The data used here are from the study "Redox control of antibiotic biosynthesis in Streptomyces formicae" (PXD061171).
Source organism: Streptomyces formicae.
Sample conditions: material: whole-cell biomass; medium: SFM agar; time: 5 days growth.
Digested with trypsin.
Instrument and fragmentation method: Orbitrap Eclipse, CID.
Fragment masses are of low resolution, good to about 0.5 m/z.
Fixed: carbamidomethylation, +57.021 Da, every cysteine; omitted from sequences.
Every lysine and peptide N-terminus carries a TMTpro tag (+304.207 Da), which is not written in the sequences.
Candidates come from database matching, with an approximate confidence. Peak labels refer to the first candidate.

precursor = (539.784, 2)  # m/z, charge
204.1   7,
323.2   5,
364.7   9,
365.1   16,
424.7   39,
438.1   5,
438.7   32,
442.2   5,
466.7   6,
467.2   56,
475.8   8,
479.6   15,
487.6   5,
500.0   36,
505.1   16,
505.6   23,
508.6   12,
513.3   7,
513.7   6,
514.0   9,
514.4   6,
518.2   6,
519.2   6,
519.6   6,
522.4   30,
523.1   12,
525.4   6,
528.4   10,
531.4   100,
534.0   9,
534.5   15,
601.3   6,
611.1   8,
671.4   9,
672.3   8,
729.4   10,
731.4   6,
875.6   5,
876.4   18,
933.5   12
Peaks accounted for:
204.1  y2 +GQ
442.2  b1 +H
513.3  b2 +A
671.4  b4 +SA
364.7  b5++ +G
875.6  b6 +F
438.7  b6++
467.2  b7++ +G
Peptide call: HASAGFGQ
Estimated confidence: 99%
Alternatives: none close
Calculated mass: 1077.5528 Da | Intensity explained: 22% | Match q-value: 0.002 | Protein match: Neprosin PEP catalytic domain-containing protein (KY5_7519, A0A291QLY1) | Observed mass: 1077.553 Da | Order not shown by the fragments: S3-A4